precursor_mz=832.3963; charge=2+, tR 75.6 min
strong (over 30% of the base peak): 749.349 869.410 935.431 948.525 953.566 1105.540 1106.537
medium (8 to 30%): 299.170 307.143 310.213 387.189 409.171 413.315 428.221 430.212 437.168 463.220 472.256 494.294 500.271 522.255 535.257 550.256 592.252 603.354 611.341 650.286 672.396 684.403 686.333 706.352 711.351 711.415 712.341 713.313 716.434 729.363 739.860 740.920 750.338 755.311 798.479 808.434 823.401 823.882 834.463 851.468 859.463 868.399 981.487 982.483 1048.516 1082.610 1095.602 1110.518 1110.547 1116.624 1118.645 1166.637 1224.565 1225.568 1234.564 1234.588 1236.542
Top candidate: GQLMEGLWVDDIC[Carbamidomethyl]K (almost certain)
Modifications: carbamidomethylation on C13
Formula: C72H114N18O23S2
Calculated monoisotopic mass: 1662.7746 Da
Matched intensity: 29%
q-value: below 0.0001
Measured neutral mass: 1662.778 Da
Order taken from the database: G1-Q2, D11-I12, C13-K14
Ions assigned: 299.170 b3; 307.143 y2; 430.212 b4; 535.257 y4; 650.286 y5; 711.351 b7-H2O; 712.341 b7-NH3; 729.363 b7; 739.860 y12^2; 749.349 y6; 823.401 precursor-H2O^2; 823.882 precursor-NH3^2; 935.431 y7; 1048.516 y8; 1105.540 y9; 1106.537 y9 isotope; 1234.588 y10

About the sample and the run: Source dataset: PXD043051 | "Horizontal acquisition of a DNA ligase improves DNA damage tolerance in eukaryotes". The sample originates from Adineta vaga. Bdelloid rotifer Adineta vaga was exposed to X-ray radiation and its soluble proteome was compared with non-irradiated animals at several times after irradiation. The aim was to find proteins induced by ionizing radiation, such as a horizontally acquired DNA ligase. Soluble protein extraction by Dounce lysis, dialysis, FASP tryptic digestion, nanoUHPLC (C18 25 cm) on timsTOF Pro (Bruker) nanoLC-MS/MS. Sample details: material: whole animal soluble protein extract. The protein sample was treated with trypsin for digestion. Measured on timsTOF Pro.